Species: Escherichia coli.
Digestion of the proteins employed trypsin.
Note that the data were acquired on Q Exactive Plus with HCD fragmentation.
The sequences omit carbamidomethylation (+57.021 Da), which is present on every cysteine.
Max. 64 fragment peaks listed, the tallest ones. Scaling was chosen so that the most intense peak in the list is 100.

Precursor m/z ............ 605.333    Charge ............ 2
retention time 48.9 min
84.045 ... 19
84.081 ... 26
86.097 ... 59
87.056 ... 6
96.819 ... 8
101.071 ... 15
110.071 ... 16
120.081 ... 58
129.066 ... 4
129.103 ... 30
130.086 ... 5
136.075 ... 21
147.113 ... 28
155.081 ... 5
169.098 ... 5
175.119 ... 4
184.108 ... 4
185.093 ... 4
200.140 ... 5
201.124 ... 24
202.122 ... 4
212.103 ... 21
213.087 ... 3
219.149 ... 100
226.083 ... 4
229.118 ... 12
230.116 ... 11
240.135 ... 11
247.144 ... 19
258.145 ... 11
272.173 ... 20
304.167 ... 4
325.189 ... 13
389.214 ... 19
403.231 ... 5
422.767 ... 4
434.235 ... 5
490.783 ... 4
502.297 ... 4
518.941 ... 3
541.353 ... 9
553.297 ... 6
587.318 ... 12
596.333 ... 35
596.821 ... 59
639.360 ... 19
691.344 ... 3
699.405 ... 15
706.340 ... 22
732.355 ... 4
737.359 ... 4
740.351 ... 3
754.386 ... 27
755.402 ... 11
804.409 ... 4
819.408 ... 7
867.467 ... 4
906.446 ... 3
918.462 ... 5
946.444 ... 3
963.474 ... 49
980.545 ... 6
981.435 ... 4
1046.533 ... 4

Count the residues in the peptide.
It contains 10 residues.

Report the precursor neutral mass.
Mass (neutral) 1208.651 Da, computed as (m/z − 1.00728) × 2.

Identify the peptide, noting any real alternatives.
QTLIDHLNQK
Assignment confidence: 0.99

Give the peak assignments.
[(86.10, "immonium L/I"), (596.82, "precursor-NH3++"), (596.33, "precursor-H2O++"), (129.10, "y1-H2O"), (147.11, "y1"), (754.39, "y6"), (84.08, "immonium K-NH3"), (201.12, "int ID-CO"), (212.10, "b2-H2O"), (84.05, "immonium Q-NH3"), (639.36, "y5"), (389.21, "y3"), (110.07, "immonium H"), (101.07, "a1"), (325.19, "b3-H2O"), (229.12, "int ID"), (258.15, "y2-NH3"), (230.12, "b2"), (980.55, "y8"), (553.30, "b5-H2O"), (87.06, "immonium N"), (130.09, "y1-NH3"), (434.24, "y7++"), (918.46, "b8-NH3"), (1046.53, "b9-NH3"), (202.12, "a2"), (867.47, "y7"), (804.41, "b7-NH3"), (490.78, "y8++"), (502.30, "y4"), (737.36, "y6-NH3"), (213.09, "b2-NH3"), (691.34, "b6-NH3")]
Probable co-eluting peptide: FVGSLTSDQQK/2 at m/z 605.31, with b2 247.14, b3 304.17, y3 403.23, y6 706.34, y9 963.47